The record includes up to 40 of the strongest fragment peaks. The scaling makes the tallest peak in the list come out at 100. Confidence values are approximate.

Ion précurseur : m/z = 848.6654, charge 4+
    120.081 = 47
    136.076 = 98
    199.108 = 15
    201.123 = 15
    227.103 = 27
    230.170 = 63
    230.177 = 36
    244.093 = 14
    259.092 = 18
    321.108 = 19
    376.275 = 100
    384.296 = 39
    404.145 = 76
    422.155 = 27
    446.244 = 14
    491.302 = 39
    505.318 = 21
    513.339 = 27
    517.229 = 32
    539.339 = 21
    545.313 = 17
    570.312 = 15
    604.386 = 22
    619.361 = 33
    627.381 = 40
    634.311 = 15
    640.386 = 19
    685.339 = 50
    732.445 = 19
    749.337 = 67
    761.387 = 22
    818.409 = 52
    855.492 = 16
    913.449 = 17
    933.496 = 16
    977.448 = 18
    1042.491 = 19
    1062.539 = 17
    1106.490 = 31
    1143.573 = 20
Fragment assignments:
y1 +K[TMT6plex]	376.275
y2 +D	491.302
y3 +I	604.386
y4 +Q	732.445
b2 +[TMT6plex]-SE	446.244
b3 +V	545.313
b5 +SE	761.387
b6 +G	818.409
b9 +PVE	1143.573
whole tag	230.170
Candidates, best first:
1. [TMT6plex]-SEVSEGPVEPSNWDQNVQSMETQIDK[TMT6plex], probability 90%
PTMs: a TMT 6/10/11-plex tag on the N-terminus and a TMT 6/10/11-plex tag on K26 | Molecular formula: C138[13C]8H229N35[15N]2O53S | Intensity explained: 29% | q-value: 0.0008 | Protein match: YLP motif-containing protein 1 (YLPM1, P49750) | Position in protein: 912-937 | Organism: Homo sapiens

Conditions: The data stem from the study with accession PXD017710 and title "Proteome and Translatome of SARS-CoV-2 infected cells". Organism of origin: Homo sapiens. Human cells were infected with SARS-CoV-2 and their proteome and translatome were profiled at 2, 6, 10 and 24 hours after infection. Samples were multiplexed with TMT labelling, with a bridge channel of control sample, and the pooled multiplex was fractionated by high-pH reversed-phase chromatography. The protease here was trypsin. Spectra from Q Exactive HF, fragmentation method HCD.